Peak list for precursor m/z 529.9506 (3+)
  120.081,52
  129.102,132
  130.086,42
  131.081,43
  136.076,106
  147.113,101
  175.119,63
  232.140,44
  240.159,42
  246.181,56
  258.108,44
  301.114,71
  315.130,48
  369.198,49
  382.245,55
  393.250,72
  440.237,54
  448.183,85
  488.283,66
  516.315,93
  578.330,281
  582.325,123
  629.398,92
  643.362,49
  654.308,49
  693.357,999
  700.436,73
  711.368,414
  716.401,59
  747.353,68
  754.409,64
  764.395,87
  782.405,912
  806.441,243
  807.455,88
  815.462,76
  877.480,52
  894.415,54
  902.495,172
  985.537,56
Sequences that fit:
#1 KPLAGDEAIDGQFVK - very strong, 99%
Mods: none
Elemental formula: C71H114N18O23
Theoretical neutral mass: 1586.8304 Da
Precursor error: -0.3 ppm
Share of listed intensity explained: 71%
Bonds covered: 8 of 14
Protein: Activator of SKN7 protein 10 (ASK10, P48361)
Position in protein: 96-110
Organism: Saccharomyces cerevisiae
Measured neutral mass: 1586.830 Da
Order taken from the database: K1-D6, G11-Q12
Peaks accounted for: y6 (693.357); b8 (782.405); b7 (711.368); y5 (578.330); y7 (806.441); y1-18 (129.102); b6 (582.325); y1 (147.113); b8-18 (764.395); DGQF internal (448.183); y3 (393.250); DGQ internal (301.114); a8 (754.409); y2 (246.181); y8 (877.480); imm F (120.081); y1-17 (130.086)

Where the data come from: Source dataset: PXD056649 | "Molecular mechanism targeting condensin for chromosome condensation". The biological material was derived from Saccharomyces cerevisiae. Recorded for this sample: material: recombinant full-length Sgo1 with condensin holo-complex; treatment: BS3 crosslinking; extract: gel band, GluC then trypsin digest. The peptides result from digestion with trypsin. Spectra were acquired on Orbitrap Fusion Lumos.